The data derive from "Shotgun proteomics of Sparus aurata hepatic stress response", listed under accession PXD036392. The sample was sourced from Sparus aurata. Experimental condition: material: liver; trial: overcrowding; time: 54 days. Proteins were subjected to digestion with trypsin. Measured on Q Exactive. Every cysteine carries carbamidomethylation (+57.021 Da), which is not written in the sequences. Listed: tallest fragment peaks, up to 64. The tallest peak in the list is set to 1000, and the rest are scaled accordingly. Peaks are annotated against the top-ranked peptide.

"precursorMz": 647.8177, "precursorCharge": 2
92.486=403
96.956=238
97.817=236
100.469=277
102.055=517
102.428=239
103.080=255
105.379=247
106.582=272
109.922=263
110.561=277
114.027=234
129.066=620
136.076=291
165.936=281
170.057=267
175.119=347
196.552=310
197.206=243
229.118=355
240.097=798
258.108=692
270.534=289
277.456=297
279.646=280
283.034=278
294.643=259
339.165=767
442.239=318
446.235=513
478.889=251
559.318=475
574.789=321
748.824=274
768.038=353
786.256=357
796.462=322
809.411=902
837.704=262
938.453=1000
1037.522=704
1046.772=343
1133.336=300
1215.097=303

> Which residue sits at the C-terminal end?
R (arginine).

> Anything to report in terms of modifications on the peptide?
No modifications to list.

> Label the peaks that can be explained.
102.055 a1 | 136.076 immonium Y | 175.119 y1 | 229.118 internal-VE | 240.097 b2-H2O | 258.108 b2 | 339.165 b3-H2O | 446.235 y4 | 559.318 y5 | 809.411 y7 | 938.453 y8 | 1037.522 y9

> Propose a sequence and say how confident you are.
1. EQVEYSLAAER (prob. 0.99)

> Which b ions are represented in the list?
b2.

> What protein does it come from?
Acyl-coenzyme A thioesterase 11 (ACOT11, A0A671XTH7), residues 190 to 200.

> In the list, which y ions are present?
y1, y4, y5, y7, y8 and y9.